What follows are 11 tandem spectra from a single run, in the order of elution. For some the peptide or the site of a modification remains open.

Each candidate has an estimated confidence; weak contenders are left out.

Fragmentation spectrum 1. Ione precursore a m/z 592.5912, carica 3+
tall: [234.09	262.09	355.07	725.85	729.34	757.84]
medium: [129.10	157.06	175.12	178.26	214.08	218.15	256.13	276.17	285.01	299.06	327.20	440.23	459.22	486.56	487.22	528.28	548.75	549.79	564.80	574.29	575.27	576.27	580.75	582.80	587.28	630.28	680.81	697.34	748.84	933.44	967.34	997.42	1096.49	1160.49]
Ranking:
1. SC[+71.0371]GPTVYDASHM[+15.9949]GHAR (90%)
Neutral mass: 1774.752 Da
Assigned peaks:
ion	m/z
y1	175.12
a2	234.09
GPT internal	256.13
b2	262.09
y4	440.23
y10-CH4SO++	548.75
PTVYD internal	576.27
y10++	580.75
y11++	630.28
y12++	680.81
y14-CH4SO++	725.85
y13++	729.34
y14-H2O++	748.84
y14++	757.84
y9	997.42
y10-CH4SO	1096.49
y10	1160.49

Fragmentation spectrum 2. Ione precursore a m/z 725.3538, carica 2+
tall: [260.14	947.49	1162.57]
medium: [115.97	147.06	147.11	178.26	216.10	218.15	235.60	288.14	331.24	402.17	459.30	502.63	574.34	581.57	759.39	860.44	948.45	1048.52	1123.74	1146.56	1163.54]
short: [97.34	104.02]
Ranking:
1. C[+71.0371]LNTSTNAN[+0.9840]GAIAK (80%)
2. C[+71.0371]LNTSTN[+0.9840]ANGAIAK (5%)
The site of the modification is ambiguous.
Neutral mass: 1448.693 Da
Assigned peaks (first sequence):
ion	m/z
a1	147.06
y1	147.11
NT internal	216.10
y2	218.15
a2	260.14
b2	288.14
y3	331.24
y5	459.30
y8	759.39
y9	860.44
y10	947.49
y11	1048.52
y12	1162.57

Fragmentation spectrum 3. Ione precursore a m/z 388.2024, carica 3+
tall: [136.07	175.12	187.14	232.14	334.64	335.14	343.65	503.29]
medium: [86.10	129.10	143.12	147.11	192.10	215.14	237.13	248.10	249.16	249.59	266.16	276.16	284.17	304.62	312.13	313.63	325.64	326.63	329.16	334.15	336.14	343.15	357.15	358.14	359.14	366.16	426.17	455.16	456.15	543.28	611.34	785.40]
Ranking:
1. LYTC[+71.0371]EVVHK (70%)
Neutral mass: 1161.585 Da
Assigned peaks:
ion	m/z
imm. L/I	86.10
y1-H2O	129.10
imm. Y	136.07
y1	147.11
a2	249.16
y2-H2O	266.16
y2	284.17
y5	611.34
y6	785.40

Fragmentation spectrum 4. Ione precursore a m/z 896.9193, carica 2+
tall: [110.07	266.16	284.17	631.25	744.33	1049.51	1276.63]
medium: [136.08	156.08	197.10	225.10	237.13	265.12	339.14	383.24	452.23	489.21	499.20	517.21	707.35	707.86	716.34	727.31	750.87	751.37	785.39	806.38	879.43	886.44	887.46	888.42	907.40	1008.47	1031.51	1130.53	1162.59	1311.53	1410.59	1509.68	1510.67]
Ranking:
1. YESHNLYTC[+71.0371]EVVHK (90%)
Neutral mass: 1791.824 Da
Assigned peaks:
ion	m/z
imm. H	110.07
imm. Y	136.08
SH-CO internal	197.10
SH internal	225.10
VH internal	237.13
a2	265.12
y2-H2O	266.16
y2	284.17
SHN internal	339.14
y3	383.24
SHNL internal	452.23
a4	489.21
b4-H2O	499.20
b4	517.21
b5	631.25
y11++	707.35
y11++ M+1	707.86
a6	716.34
b6-NH3	727.31
b6	744.33
y12++	750.87
y12++ M+1	751.37
y6	785.39
y13-H2O++	806.38
y7	886.44
parent-NH3++	888.42
b7	907.40
y8-H2O	1031.51
y8	1049.51
y9	1162.59
y10	1276.63
b10	1311.53
b11	1410.59
b12	1509.68
b12 M+1	1510.67

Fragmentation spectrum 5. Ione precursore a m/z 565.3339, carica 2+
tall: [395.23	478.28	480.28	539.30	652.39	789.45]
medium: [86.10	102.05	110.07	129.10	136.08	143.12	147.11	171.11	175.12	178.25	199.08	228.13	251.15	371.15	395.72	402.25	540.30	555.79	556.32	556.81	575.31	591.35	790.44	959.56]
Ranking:
1. GIGLHIHNIR (99%)
Chemical formula: C50H84N18O12; Calculated monoisotopic mass: 1128.6516 Da; Mass error: +1.4 ppm; Cleavages seen: 7 of 9; Neutral mass: 1128.653 Da
Assigned peaks:
ion	m/z
imm. L/I	86.10
imm. H	110.07
a2	143.12
b2	171.11
y1	175.12
b3	228.13
LH internal	251.15
y6++	395.23
y3	402.25
b5	478.28
y8++	480.28
y4	539.30
parent-NH3++	556.81
y5	652.39
y6	789.45
y8	959.56

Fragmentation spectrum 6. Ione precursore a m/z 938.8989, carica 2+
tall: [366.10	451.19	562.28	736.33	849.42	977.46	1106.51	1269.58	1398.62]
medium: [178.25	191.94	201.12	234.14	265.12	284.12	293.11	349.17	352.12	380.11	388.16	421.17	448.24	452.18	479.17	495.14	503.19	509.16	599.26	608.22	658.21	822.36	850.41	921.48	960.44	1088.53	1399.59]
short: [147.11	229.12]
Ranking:
1. VC[+47.9847]DIEYEQLC[+71.0371]NVDSK (40%)
Neutral mass: 1875.783 Da
Assigned peaks:
ion	m/z
y1	147.11
DI-CO internal	201.12
DI internal	229.12
y2	234.14
EY-CO internal	265.12
EY internal	293.11
y3	349.17
b3	366.10
C[+47.9847]DI internal	380.11
C[+71.0371]NV internal	388.16
y4	448.24
a4	451.19
b4	479.17
C[+71.0371]NVD internal	503.19
y5	562.28
b5	608.22
y6	736.33
y7	849.42
y8-NH3	960.44
y8	977.46
y9	1106.51
y10	1269.58
y11	1398.62

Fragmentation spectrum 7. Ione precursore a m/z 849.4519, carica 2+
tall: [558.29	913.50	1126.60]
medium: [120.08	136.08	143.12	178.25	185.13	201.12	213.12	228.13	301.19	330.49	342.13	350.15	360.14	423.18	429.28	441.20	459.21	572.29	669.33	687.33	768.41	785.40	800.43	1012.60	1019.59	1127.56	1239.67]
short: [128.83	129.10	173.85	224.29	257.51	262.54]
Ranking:
1. [Acetyl]-ETSVINVIIEPGEQK (85%)
Chemical formula: C74H124N18O27; Calculated monoisotopic mass: 1696.8883 Da; Mass error: +0.5 ppm; Cleavages seen: 7 of 14; Neutral mass: 1696.889 Da
Assigned peaks:
ion	m/z
y1-H2O	129.10
IN internal	228.13
b3-H2O	342.13
b3	360.14
b4-H2O	441.20
b4	459.21
y5	558.29
b5	572.29
y6-H2O	669.33
y6	687.33
b7	785.40
y7	800.43
y8	913.50
y10	1126.60
y11	1239.67

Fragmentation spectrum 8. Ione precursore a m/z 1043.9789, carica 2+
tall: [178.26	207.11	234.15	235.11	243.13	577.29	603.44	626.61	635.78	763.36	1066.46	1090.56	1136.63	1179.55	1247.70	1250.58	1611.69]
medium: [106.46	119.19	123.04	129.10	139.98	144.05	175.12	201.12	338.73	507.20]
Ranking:
1. SFIESN[Deamidated]GTALSTDWEDVSK (90%)
Chemical formula: C90H135N21O36; Calculated monoisotopic mass: 2085.9379 Da; Mass error: +2.6 ppm; Cleavages seen: 7 of 18; Neutral mass: 2085.943 Da
Assigned peaks:
ion	m/z
y1-H2O	129.10
LS internal	201.12
a2	207.11
y2	234.15
b2	235.11
IE internal	243.13
y5	577.29
y6	763.36
y9	1066.46
y10	1179.55
y11	1250.58

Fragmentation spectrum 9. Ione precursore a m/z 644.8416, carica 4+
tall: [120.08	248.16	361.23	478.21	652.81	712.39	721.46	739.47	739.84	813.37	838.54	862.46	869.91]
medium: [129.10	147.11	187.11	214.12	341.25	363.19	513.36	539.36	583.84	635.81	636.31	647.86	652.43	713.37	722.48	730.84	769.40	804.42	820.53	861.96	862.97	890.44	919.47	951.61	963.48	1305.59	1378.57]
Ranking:
1. KVLPTLSVLFC[+71.0371]GEIDHFKN[+0.9840]DTK (90%)
Neutral mass: 2575.337 Da
Assigned peaks:
ion	m/z
imm. F	120.08
y1-H2O	129.10
y1	147.11
SV internal	187.11
y2	248.16
b3	341.25
b7-H2O++	361.23
y3	363.19
y4	478.21
b5	539.36
b6	652.43
y11++	652.81
b7-H2O	721.46
y12-H2O++	730.84
b7	739.47
y12++	739.84
y13++	813.37
b8-H2O	820.53
b8	838.54
y14++	869.91
y7	890.44
b9	951.61

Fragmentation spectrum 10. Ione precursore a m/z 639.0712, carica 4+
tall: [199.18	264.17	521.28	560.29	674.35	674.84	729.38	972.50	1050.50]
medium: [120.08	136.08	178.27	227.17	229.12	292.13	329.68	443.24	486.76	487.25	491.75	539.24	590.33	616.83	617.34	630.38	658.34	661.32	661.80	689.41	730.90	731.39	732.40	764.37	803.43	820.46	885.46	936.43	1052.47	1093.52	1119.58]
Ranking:
1. LKDNHATYQLDLFSGVAHGFAAR + a sodium ion in place of a proton (+21.982 Da) (site open) (40%)
Neutral mass: 2552.256 Da
Assigned peaks:
ion	m/z
imm. F	120.08
imm. Y	136.08
LD internal	229.12
YQ internal	292.13
y6++	329.68
y9++	443.24
y10++	486.76
y5	521.28
y11++	560.29
y12++	616.83
y6	658.34
b11++	661.32
y13++	674.35
y7	729.38
y14++	730.90
y9	885.46
y10	972.50
b9	1093.52
y11	1119.58

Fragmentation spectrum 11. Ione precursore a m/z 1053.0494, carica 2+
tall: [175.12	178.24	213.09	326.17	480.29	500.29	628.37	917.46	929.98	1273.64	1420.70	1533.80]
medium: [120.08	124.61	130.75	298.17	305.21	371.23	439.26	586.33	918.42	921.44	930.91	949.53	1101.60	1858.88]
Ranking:
1. FVPDILFGDAISSDKPIDR (99%)
Chemical formula: C96H149N23O30; Calculated monoisotopic mass: 2104.0841 Da; Mass error: +0.1 ppm; Cleavages seen: 9 of 18; Neutral mass: 2104.084 Da
Assigned peaks:
ion	m/z
imm. F	120.08
y1	175.12
PD internal	213.09
PDI internal	326.17
y4	500.29
y5	628.37
y8	917.46
y17++	929.98
y10	1101.60
y12	1273.64
y13	1420.70
y14	1533.80

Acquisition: Recorded for this sample: organism: Saccharomyces cerevisiae. Proteolytic enzyme: trypsin. How were the ions fragmented? By HCD.